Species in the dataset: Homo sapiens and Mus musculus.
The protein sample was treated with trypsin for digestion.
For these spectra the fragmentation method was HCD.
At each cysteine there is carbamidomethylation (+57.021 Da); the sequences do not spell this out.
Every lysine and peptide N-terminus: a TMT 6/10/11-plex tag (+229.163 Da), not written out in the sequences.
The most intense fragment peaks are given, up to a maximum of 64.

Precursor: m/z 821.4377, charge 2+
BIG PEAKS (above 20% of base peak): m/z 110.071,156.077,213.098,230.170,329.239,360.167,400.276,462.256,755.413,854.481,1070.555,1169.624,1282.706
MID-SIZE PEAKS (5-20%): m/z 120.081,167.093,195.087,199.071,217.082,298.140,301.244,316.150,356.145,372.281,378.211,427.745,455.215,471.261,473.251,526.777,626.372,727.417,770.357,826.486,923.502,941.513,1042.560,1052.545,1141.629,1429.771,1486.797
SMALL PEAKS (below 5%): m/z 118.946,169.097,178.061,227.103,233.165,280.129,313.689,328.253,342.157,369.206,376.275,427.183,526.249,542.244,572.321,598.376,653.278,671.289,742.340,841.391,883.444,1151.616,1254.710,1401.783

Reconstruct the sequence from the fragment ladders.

The precursor ion (m/z 821.4377, charge 2+) has a neutral mass of 1640.861 Da.

y ladder, read from the C-terminal end, beginning with water plus a proton (19.018):
y1 156.077: +137.059 = H
y2 213.098: +57.021 = G
y3 360.167: +147.069 = F
y4 473.251: +113.084 = L/I
y5 572.321: +99.070 = V
From the last y ion to the intact peptide (MH+): 1069.55 = a stretch that the mass alone does not identify

Start at 1.007 (a proton) and follow the b series from the N-terminus:
b1 329.239: +328.232 = V with the terminal +229.16
b2 400.276: +71.037 = A
b4 626.372: +226.096 = a gap consistent with E + P
b5 755.413: +129.041 = E
b6 854.481: +99.068 = V
b7 941.513: +87.032 = S
b8 1070.555: +129.042 = E
b9 1169.624: +99.069 = V
b10 1282.706: +113.082 = L/I
b11 1429.771: +147.065 = F
b12 1486.797: +57.026 = G
The last b ion falls 137.06 short of MH+ minus water, which corresponds to H

Reading, N- to C-terminus: VA<226.096>EVSEVLFGH (unresolved stretches are given as masses). I and L are not distinguished.

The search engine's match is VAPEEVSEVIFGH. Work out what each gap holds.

Gap 226.096 -> PE (226.095)
Calculated mass 1640.861 Da; observed 1640.861 Da.

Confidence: 99%
Annotated peaks:
156.077	y1
213.098	y2
1070.555	b8
755.413	b5
1169.624	b9
400.276	b2
360.167	y3
329.239	b1
854.481	b6
110.071	immonium H
230.170	whole tag
1282.706	b10
626.372	b4
195.087	y2-H2O
301.244	a1
941.513	b7
473.251	y4
1042.560	a8
923.502	b7-H2O
1052.545	b8-H2O
356.145	internal-PEE
1141.629	a9
455.215	internal-PEEV
217.082	internal-SE
1486.797	b12
298.140	internal-APE
372.281	a2
1429.771	b11
727.417	a5
120.081	immonium F
316.150	internal-EVS
826.486	a6
199.071	internal-SE-H2O
671.289	internal-PEEVSE
342.157	y3-H2O
572.321	y5
227.103	internal-PE
169.097	internal-AP
1401.783	a11
427.183	internal-APEE
280.129	internal-APE-H2O
1254.710	a10
542.244	internal-PEEVS
598.376	a4
1151.616	b9-H2O